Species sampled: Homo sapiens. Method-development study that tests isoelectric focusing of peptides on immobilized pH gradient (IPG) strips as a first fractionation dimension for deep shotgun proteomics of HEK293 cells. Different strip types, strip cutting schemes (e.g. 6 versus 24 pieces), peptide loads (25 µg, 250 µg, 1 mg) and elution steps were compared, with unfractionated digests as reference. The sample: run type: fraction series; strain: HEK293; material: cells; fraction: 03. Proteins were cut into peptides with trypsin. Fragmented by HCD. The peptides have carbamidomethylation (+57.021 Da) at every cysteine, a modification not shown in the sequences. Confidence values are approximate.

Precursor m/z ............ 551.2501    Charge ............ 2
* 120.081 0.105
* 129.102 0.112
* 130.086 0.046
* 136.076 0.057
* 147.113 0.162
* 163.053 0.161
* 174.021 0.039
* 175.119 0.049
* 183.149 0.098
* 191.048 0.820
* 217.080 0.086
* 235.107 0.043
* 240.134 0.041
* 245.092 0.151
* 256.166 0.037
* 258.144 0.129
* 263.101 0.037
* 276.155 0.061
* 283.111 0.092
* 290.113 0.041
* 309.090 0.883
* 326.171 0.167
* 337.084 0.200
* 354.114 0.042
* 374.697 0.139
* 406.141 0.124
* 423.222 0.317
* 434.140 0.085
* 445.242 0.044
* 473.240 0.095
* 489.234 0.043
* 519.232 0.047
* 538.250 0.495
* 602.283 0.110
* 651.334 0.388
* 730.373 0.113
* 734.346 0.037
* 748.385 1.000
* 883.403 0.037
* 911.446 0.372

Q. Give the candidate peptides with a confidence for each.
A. {"[+43.0058]-M[+15.9949]YPIDFEK": "99%"}

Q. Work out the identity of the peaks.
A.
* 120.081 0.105 imm F
* 129.102 0.112 y1-H2O
* 130.086 0.046 y1-NH3
* 136.076 0.057 imm Y
* 147.113 0.162 y1
* 163.053 0.161 a1
* 174.021 0.039 none
* 175.119 0.049 none
* 183.149 0.098 none
* 191.048 0.820 b1
* 217.080 0.086 none
* 235.107 0.043 internal DF-CO
* 240.134 0.041 none
* 245.092 0.151 none
* 256.166 0.037 none
* 258.144 0.129 y2-H2O
* 263.101 0.037 internal DF
* 276.155 0.061 y2
* 283.111 0.092 none
* 290.113 0.041 b2-CH4SO
* 309.090 0.883 none
* 326.171 0.167 y5^2+
* 337.084 0.200 none
* 354.114 0.042 b2
* 374.697 0.139 y6^2+
* 406.141 0.124 none
* 423.222 0.317 y3
* 434.140 0.085 none
* 445.242 0.044 none
* 473.240 0.095 internal PIDF
* 489.234 0.043 internal YPID
* 519.232 0.047 none
* 538.250 0.495 y4
* 602.283 0.110 internal PIDFE
* 651.334 0.388 y5
* 730.373 0.113 y6-H2O
* 734.346 0.037 none
* 748.385 1.000 y6
* 883.403 0.037 none
* 911.446 0.372 y7

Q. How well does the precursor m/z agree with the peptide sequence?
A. Theoretical m/z = 551.2497, thus error = +0.7 ppm.

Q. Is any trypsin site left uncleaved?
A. Missed sites: 0.